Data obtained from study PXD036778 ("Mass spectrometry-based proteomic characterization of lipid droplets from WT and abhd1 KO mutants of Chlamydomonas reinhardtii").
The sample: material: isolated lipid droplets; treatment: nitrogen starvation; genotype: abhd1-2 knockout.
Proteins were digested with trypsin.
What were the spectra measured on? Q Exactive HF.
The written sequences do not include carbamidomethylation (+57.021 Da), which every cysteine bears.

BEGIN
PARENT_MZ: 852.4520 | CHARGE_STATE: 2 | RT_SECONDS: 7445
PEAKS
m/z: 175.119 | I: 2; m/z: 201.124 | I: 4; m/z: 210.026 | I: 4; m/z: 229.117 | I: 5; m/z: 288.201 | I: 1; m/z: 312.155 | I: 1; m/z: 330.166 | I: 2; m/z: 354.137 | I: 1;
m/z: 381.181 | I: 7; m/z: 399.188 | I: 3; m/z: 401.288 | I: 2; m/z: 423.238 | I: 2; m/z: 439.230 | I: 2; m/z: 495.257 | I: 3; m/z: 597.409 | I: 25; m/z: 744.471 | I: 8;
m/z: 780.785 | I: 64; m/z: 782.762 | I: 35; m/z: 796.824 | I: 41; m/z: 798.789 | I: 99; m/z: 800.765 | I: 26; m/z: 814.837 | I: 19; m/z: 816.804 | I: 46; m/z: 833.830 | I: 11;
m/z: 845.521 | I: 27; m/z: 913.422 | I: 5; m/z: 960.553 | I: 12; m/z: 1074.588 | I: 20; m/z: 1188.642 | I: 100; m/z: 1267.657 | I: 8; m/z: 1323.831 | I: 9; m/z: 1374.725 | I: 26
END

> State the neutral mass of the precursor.
The m/z less the proton mass (1.00728), all multiplied by 2, is 1702.889 Da.

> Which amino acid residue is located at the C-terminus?
R = arginine.

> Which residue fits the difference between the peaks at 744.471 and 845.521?
Subtraction gives 101.050, which matches the residue mass of threonine (T) (101.048).

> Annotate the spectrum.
{"175.12": "y1", "288.20": "y2", "401.29": "y3", "597.41": "y5", "744.47": "y6", "845.52": "y7", "960.55": "y8", "1074.59": "y9", "1188.64": "y10", "1374.73": "y12", "229.12": "b2", "330.17": "b3", "312.16": "b3-H2O", "399.19": "b4-H2O", "201.12": "a2"}

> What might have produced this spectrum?
DLTSVNNDTFPVIIR
Certainty: 99%
Could also be: none

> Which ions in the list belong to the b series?
b2 and b3.

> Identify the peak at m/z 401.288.
You are looking at y3 at m/z 401.288, which corresponds to the last 3 residues (IIR), charge 1+.

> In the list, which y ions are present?
y1, y2, y3, y5, y6, y7, y8, y9, y10 and y12.